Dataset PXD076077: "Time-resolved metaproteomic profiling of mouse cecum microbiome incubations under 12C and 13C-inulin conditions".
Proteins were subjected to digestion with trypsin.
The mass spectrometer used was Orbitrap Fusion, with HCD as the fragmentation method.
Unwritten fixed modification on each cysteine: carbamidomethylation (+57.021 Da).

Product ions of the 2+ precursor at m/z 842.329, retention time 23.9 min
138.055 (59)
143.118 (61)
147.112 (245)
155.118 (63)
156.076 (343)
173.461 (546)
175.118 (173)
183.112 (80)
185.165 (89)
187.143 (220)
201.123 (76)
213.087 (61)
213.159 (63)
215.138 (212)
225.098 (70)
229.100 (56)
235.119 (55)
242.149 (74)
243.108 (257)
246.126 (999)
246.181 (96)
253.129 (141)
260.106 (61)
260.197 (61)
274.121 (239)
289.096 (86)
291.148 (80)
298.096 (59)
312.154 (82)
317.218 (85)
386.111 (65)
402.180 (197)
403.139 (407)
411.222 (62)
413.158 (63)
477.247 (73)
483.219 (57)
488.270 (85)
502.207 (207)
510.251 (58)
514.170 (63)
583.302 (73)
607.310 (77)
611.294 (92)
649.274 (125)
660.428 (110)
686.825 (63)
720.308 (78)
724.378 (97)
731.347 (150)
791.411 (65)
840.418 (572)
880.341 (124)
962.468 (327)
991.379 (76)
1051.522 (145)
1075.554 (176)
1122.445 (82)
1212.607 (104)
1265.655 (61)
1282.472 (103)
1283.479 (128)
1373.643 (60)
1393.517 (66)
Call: CIQCNQCAFVCSH
Confidence in the match: confident, 99%
Modified residues: only the fixed ones
Chemical formula: C66H102N22O22S4
Monoisotopic mass: 1682.6422 Da
Explained intensity: 39%
Specificity: one end was not made by the enzyme
Order taken from the database: C1-I2, N5-Q6
What each peak is: 156.08 = y1+, 225.10 = y2-H2O+, 243.11 = y2+, 246.13 = a2+, 274.12 = b2+, 402.18 = b3+, 403.14 = y3+, 502.21 = y4+, 649.27 = y5+, 720.31 = y6+, 880.34 = y7+, 991.38 = y8-NH3+, 1122.45 = y9+, 1282.47 = y10+, 1283.48 = y10+ 13C, 1393.52 = y11-NH3+